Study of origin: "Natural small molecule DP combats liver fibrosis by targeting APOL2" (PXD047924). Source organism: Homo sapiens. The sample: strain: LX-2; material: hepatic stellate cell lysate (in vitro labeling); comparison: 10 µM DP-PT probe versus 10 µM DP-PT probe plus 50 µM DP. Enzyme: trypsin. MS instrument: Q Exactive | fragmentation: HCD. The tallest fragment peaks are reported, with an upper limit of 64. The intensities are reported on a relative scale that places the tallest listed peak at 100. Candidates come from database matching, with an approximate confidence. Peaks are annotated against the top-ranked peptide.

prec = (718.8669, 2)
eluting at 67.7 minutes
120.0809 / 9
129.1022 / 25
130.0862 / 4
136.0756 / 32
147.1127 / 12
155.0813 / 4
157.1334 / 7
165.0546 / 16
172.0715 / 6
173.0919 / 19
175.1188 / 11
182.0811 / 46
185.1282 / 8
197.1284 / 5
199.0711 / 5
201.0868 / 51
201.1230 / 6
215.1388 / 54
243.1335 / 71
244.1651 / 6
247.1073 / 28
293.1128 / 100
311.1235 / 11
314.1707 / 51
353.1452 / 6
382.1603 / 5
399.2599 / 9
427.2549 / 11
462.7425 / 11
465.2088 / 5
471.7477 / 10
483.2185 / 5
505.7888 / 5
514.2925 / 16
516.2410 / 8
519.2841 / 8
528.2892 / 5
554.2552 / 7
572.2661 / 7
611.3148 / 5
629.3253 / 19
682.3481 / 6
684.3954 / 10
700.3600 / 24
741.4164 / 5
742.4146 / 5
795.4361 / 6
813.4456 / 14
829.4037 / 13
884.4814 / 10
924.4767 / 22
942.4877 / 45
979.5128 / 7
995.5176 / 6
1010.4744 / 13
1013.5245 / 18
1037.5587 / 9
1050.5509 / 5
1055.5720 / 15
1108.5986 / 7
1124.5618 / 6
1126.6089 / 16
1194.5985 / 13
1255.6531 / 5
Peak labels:
136.0756	immonium Y
157.1334	AL-CO internal
172.0715	GGG internal
173.0919	EA-CO internal
182.0811	y1
185.1282	AL internal
201.0868	EA internal
201.1230	SL internal
215.1388	a2
243.1335	b2
293.1128	y2-H2O
311.1235	y2
314.1707	b3
382.1603	y3
399.2599	a4
427.2549	b4
462.7425	b10-H2O²⁺
471.7477	b10²⁺
519.2841	b11-H2O²⁺
528.2892	b11²⁺
684.3954	b6
741.4164	b7
924.4767	b10-H2O
942.4877	b10
1010.4744	y10
1037.5587	b11-H2O
1055.5720	b11
1108.5986	b12-H2O
1126.6089	b12
1194.5985	y12
1255.6531	b13
Possible identities:
  LEALKEGGGSLAEY	99%
PTMs: none; Formula: C63H101N15O23; Bond coverage: 9 of 13; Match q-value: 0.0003; Termini: one end was not made by the enzyme